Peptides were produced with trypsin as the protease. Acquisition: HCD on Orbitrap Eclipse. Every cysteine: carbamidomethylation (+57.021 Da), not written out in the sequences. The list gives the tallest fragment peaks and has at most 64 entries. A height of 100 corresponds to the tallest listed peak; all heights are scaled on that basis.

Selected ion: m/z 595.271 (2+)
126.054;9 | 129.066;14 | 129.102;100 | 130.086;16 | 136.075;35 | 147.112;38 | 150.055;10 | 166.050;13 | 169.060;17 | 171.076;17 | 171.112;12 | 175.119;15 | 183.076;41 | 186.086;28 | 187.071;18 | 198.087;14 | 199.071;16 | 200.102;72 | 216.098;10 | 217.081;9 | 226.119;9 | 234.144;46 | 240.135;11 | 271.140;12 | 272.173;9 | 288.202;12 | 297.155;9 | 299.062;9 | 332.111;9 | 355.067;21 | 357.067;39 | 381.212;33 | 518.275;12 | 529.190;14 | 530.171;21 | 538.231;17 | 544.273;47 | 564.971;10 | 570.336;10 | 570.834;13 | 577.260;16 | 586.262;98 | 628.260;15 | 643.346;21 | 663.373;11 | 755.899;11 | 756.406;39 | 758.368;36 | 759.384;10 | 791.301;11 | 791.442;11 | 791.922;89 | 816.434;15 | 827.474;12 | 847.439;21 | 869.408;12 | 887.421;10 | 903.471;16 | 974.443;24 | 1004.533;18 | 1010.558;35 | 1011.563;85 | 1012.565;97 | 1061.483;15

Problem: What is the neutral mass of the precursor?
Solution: Evaluating 2 × (m/z − 1.00728) gives 1188.527 Da.

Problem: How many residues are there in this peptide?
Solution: Length: 10 residues.

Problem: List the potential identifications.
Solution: QSSEDVYFSK
How sure: 99%

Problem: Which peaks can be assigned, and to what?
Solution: 147.11 = y1, 234.14 = y2, 381.21 = y3, 544.27 = y4, 643.35 = y5, 758.37 = y6, 974.44 = y8, 1061.48 = y9, 216.10 = b2, 129.10 = y1-H2O, 130.09 = y1-NH3, 869.41 = y7-H2O, 198.09 = b2-H2O, 199.07 = b2-NH3, 529.19 = b5-H2O, 530.17 = b5-NH3, 628.26 = b6-H2O, 586.26 = prec-H2O++, 332.11 = int SED, 136.08 = imm. Y

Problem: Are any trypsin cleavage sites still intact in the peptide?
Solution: Missed sites: 0.

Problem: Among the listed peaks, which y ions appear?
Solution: y1, y2, y3, y4, y5, y6, y8 and y9.

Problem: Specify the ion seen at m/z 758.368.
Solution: At m/z 758.368: y6, corresponding to the last 6 residues (DVYFSK), charge 1+.

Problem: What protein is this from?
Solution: Ephrin type-A receptor 2 (Epha2, A0A9J7FB39), residues 570 to 579; number of other genes with the same peptide: 1.